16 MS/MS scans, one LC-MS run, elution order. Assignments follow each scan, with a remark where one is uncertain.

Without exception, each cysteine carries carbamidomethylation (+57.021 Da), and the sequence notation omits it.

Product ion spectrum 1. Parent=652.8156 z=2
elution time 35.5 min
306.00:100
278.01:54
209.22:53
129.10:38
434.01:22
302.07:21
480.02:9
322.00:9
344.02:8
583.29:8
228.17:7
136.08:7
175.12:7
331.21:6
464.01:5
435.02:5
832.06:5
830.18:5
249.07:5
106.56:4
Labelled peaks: -
Ranking: unidentified
Neutral mass: 1303.617 Da

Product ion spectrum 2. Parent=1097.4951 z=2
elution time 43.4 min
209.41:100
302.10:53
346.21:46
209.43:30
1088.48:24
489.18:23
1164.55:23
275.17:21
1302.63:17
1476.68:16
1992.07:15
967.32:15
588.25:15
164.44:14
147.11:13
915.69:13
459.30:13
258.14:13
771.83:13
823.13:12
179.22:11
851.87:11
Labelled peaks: -
Ranking: no peptide assigned
Neutral mass: 2192.976 Da

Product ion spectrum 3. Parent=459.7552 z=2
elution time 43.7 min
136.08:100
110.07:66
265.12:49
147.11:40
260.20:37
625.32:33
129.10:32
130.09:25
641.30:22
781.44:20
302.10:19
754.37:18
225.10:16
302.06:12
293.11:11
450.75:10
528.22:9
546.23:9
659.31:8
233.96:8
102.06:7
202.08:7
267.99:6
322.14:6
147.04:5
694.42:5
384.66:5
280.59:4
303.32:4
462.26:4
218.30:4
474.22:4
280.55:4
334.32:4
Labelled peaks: y1 +K at 147.11, y2 +L at 260.20, y6 at 694.42, y7 +S at 781.44, b2 +HS at 225.10, b5 +YAS at 546.23, b6 +I at 659.31, y1-H2O at 129.10, y1-NH3 at 130.09, b5-H2O at 528.22, b6-H2O at 641.30, p-H2O^2 at 450.75, int. SYA at 322.14, Imm-H at 110.07, Imm-Y at 136.08
Ranking: {"HSYASILK": 0.85}
Elemental formula: C42H67N11O12; Calculated monoisotopic mass: 917.4971 Da; Neutral mass: 917.496 Da

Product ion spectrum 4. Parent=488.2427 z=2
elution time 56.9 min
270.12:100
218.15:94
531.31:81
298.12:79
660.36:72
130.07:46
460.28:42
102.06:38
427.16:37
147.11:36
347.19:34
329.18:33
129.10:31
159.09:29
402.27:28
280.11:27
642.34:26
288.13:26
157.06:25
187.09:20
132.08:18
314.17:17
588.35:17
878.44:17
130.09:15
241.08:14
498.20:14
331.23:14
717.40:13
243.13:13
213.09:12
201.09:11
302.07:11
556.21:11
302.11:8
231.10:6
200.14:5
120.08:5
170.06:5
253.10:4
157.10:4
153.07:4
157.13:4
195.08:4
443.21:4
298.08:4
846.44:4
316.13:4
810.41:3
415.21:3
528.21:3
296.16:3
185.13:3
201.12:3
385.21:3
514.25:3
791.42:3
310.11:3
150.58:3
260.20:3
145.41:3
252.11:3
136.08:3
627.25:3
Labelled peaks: y1 +K at 147.11, y2 +A at 218.15, y3 +E at 347.19, y4 +L at 460.28, y5 +A at 531.31, y6 +E at 660.36, y7 +W at 846.44, y1-H2O at 129.10, y1-NH3 at 130.09, y2-H2O at 200.14, y2-NH3 at 201.12, y3-H2O at 329.18, y6-H2O at 642.34, y7-NH3^2 at 415.21, b2-H2O at 298.12, b3-H2O at 427.16, b4-H2O at 498.20, a1 at 102.06, a2 at 288.13, int. AL-CO at 157.13, int. AL at 185.13, int. EA at 201.09, int. LE at 243.13, int. EAL-H2O at 296.16, int. EAL at 314.17, int. ALEA at 385.21, int. EALE at 443.21, Imm-W at 159.09
Ranking: {"EWEALEAK": 0.99}
Elemental formula: C44H66N10O15; Calculated monoisotopic mass: 974.4709 Da; Neutral mass: 974.471 Da

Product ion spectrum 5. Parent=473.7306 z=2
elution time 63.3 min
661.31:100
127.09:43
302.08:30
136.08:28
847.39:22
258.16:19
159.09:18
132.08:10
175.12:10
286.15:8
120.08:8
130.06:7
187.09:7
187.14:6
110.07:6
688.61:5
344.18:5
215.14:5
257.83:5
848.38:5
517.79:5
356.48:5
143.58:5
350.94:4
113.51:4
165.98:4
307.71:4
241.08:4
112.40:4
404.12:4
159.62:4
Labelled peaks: y1 +R at 175.12, y5 at 661.31, y6 +W at 847.39, b2 +VW at 286.15, y2-NH3 at 344.18, a2 at 258.16, Imm-W at 159.09
Ranking: {"VWGENWR": 0.45}
Neutral mass: 945.447 Da

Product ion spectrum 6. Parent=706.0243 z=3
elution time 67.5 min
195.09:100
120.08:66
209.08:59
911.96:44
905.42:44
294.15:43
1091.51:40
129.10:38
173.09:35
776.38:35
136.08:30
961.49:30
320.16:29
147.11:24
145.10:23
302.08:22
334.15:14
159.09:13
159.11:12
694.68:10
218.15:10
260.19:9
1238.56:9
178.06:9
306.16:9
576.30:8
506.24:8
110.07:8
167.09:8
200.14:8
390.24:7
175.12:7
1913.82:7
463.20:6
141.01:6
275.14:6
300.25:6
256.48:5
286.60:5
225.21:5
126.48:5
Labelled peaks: -
Ranking: none found
Neutral mass: 2115.051 Da
A peptide near this m/z would explain some peaks: TAFWEAEGETAKA (2+, m/z 705.83): b2 at 173.09, y2 at 218.15, b3 at 320.16, y4 at 390.24, b4 at 506.24, y6 at 576.30, y8 at 776.38, y9 at 905.42, y10 at 1091.51, y11 at 1238.56

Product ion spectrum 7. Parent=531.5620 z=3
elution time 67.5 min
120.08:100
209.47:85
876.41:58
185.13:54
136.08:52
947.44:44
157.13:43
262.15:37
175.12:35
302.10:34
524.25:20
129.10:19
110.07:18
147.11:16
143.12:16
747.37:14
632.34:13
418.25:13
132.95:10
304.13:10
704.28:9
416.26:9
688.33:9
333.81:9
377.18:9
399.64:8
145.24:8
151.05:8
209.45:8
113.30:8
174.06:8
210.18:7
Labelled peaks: -
Ranking: unidentified
Neutral mass: 1591.664 Da

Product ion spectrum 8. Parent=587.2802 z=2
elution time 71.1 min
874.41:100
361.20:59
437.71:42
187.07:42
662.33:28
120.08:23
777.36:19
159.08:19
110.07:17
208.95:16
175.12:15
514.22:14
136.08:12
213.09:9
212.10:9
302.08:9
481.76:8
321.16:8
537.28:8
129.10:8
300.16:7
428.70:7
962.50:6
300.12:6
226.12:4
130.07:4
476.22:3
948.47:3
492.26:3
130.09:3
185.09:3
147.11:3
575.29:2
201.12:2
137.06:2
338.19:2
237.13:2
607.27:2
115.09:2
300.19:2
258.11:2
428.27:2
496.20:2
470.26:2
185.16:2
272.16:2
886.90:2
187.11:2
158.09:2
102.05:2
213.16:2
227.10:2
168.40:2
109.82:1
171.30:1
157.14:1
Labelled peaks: -
Ranking: unassigned
Neutral mass: 1172.546 Da

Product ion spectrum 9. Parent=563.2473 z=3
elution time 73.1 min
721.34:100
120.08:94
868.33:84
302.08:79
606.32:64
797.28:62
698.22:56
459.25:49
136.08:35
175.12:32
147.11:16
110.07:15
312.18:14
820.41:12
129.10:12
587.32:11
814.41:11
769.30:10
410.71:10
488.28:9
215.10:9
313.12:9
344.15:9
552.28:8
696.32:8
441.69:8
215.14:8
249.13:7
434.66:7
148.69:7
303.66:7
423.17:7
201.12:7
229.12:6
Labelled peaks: -
Ranking: no peptide assigned
Neutral mass: 1686.720 Da

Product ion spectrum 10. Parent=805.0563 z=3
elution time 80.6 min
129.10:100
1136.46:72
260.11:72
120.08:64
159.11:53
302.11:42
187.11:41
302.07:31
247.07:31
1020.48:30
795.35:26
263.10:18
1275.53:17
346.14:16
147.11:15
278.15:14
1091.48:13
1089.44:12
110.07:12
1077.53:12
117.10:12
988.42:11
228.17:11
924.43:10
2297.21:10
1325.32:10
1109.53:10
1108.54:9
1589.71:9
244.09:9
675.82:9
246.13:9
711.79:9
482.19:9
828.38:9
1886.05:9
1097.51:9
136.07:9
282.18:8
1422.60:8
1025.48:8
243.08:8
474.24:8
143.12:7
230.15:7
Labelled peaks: -
Ranking: unidentified
Neutral mass: 2412.147 Da

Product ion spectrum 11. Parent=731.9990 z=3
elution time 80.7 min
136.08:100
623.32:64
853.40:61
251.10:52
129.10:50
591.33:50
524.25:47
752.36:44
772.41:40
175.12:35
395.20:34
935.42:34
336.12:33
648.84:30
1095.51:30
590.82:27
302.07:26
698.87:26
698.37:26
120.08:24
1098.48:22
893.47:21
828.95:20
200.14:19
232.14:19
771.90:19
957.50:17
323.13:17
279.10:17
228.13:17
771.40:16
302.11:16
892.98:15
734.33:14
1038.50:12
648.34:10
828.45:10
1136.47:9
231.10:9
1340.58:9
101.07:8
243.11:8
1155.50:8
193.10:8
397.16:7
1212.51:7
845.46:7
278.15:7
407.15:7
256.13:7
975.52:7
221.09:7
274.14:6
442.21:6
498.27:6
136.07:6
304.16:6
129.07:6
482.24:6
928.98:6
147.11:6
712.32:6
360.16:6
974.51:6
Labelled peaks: -
Ranking: none found
Neutral mass: 2192.975 Da
A peptide near this m/z would explain some peaks: KPESEYGSGYGGQTEVEYGR (3+, m/z 731.66): y1 at 175.12, y2 at 232.14, y3 at 395.20, y4 at 524.25, y5 at 623.32, y7 at 853.40, b9 at 935.42, y10 at 1095.51, b10 at 1098.48, b11 at 1155.50, b12 at 1212.51, b13 at 1340.58

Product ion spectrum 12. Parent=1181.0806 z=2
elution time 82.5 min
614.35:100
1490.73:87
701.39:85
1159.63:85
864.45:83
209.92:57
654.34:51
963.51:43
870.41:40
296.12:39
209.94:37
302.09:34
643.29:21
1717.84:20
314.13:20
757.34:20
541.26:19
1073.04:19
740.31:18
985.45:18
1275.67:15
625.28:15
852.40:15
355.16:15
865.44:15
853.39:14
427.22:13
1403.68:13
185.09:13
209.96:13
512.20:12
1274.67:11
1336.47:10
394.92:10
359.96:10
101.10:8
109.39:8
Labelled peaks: -
Ranking: no confident match
Neutral mass: 2360.147 Da

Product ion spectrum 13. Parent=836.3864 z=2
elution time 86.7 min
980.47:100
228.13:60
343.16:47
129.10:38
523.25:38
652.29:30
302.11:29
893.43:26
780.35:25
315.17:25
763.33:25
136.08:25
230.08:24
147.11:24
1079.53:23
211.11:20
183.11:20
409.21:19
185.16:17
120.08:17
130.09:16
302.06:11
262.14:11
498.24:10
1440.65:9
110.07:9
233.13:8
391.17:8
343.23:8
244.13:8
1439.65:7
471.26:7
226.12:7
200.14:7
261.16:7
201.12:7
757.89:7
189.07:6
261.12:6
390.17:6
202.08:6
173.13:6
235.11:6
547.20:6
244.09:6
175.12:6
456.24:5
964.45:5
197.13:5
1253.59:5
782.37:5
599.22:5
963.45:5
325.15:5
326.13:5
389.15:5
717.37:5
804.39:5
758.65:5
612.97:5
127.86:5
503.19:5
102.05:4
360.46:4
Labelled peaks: -
Ranking: no confident match
Neutral mass: 1670.758 Da

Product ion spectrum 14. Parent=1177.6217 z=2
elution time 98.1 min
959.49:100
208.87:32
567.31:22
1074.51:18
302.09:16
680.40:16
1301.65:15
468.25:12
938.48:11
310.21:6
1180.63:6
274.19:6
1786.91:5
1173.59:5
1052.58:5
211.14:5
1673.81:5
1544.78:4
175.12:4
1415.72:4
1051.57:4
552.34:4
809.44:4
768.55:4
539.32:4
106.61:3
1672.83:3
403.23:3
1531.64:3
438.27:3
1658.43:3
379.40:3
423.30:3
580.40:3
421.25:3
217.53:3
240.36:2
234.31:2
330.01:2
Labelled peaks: y5 at 567.31, y6 +I at 680.40, y7 +E at 809.44, b9 at 959.49
Ranking: {"FGIDGGKQRSLSEIGEIYGLSK": 0.50}
Neutral mass: 2353.229 Da

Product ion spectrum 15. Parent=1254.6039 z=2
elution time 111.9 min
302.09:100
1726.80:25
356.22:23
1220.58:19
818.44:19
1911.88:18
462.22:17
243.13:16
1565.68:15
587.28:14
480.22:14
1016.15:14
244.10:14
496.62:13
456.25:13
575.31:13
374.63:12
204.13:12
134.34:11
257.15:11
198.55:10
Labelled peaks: -
Ranking: none found
Neutral mass: 2507.193 Da

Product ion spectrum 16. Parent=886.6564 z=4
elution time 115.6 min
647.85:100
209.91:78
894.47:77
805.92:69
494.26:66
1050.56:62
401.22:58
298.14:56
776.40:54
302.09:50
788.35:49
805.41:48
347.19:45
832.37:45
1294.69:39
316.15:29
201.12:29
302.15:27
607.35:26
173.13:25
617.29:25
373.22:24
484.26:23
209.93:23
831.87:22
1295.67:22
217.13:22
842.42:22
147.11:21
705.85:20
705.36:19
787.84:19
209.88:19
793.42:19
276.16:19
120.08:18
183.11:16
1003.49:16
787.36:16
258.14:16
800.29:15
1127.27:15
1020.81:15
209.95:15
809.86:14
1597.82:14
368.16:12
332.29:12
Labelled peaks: -
Ranking: none found
Neutral mass: 3542.596 Da

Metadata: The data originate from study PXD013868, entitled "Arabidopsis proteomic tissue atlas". Organism of origin: Arabidopsis thaliana. Sample conditions: strain: Columbia-0; genotype: wild type. Digestion: trypsin. Measured on Q Exactive HF (HCD).